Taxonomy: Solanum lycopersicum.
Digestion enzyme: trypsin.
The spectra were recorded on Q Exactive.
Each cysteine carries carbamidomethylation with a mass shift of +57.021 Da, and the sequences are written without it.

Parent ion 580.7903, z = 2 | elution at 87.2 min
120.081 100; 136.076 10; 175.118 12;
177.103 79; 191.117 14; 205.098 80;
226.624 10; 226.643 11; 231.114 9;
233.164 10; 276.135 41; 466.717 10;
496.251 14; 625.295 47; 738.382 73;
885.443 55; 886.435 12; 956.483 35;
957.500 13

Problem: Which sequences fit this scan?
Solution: GFAFLEFSSR [high]

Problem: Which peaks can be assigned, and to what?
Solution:
* 120.08 = F immonium
* 205.10 = b2
* 177.10 = a2
* 738.38 = y6
* 885.44 = y7
* 625.30 = y5
* 276.14 = b3
* 956.48 = y8
* 496.25 = y4
* 175.12 = y1

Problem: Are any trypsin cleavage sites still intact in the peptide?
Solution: Zero missed sites.

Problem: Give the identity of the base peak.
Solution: The peak at m/z 120.081 comes from F immonium, that is, the immonium ion of phenylalanine.